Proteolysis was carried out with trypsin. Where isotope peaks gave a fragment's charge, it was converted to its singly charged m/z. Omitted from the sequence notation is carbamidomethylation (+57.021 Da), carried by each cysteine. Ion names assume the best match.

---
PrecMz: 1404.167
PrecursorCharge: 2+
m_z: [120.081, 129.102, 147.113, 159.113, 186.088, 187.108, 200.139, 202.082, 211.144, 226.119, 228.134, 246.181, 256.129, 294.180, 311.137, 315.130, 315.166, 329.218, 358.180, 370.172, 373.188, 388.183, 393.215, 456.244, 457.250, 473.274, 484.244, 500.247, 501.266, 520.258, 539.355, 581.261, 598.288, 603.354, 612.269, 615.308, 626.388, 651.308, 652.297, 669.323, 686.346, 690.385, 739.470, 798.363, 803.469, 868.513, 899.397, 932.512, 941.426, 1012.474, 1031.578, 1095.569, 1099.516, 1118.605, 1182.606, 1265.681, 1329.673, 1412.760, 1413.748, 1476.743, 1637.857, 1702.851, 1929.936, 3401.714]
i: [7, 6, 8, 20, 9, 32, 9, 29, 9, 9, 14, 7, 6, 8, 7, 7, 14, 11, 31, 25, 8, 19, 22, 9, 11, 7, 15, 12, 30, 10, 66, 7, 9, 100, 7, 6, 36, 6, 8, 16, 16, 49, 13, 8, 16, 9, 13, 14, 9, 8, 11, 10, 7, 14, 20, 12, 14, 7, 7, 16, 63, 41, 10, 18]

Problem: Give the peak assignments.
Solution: y1 +K 147.113; y2 +V 246.181; y3 +M[Oxidation] 393.215; y5 +PL 603.354; y6 +S 690.385; y7 +L 803.469; y8 +E 932.512; y9 +Y 1095.569; y10 +S 1182.606; y11 +F 1329.673; y12 +F 1476.743; b2 +SV 187.108; b4 +SN 388.183; b5 +I 501.266; b6 +N 615.308; b7 +A 686.346; y1-H2O 129.102; y3-CH4SO 329.218; y5-CH4SO 539.355; y6-CH4SO 626.388; y7-CH4SO 739.470; y8-CH4SO 868.513; y9-CH4SO 1031.578; y10-CH4SO 1118.605; y11-CH4SO 1265.681; y15-CH4SO 1637.857; b3-H2O 256.129; b4-H2O 370.172; b5-NH3 484.244; b6-NH3 598.288; b7-NH3 669.323; b8-NH3 798.363; b10-H2O 941.426; a2 159.113; a5 473.274; internal-NA 186.088; internal-NI-CO 200.139; internal-SN 202.082; internal-PL 211.144; internal-PGA 226.119; internal-NI 228.134; internal-NAE 315.130; internal-SNI 315.166; internal-PLM[Oxidation] 358.180; internal-PGAF 373.188; internal-PLM[Oxidation]V 457.250; internal-PGAFF 520.258; imm(F) 120.081

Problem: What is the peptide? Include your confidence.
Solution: SVSNINAESGM[Oxidation]PGAFFSYELSPLM[Oxidation]VK
Certainty: very high, 98%

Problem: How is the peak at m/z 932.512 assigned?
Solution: m/z: 932.512 | Ion: y8 | Description: the last 8 residues (ELSPLMVK), charge 1+